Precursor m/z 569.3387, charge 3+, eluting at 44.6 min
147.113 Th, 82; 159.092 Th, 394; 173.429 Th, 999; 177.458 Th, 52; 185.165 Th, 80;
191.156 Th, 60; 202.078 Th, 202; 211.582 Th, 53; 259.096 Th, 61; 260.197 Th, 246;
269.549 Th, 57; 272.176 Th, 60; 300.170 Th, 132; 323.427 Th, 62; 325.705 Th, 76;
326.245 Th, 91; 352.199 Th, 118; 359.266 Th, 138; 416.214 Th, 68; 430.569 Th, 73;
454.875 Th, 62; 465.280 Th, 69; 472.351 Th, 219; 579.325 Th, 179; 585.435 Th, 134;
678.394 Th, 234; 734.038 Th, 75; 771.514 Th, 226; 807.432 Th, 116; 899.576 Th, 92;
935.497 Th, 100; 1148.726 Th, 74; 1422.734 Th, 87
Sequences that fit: {"LTHLNVEQWLIVLK": "confident"}
Formula: C81H132N20O20
Error: +0.9 ppm
Matched intensity: 55%
Bonds covered: 11 of 13
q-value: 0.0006
Source protein: Calcium-transporting ATPase (atp2a1l, A0A1S3NFL1)
Residues: 957-970
Neutral mass: 1704.994 Da
Matched peaks:
  159.09 W immonium
  260.20 y2
  678.39 b6
  771.51 y6
  472.35 y4
  579.33 b5
  359.27 y3
  585.44 y5
  300.17 internal WL
  352.20 b3
  807.43 b7
  935.50 b8
  899.58 y7
  326.25 internal LIV
  147.11 y1
  465.28 b4
  272.18 internal WL-CO

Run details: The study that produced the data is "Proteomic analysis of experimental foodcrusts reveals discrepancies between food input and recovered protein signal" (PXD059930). The protease here was trypsin. Run on Orbitrap Fusion, fragmented with HCD.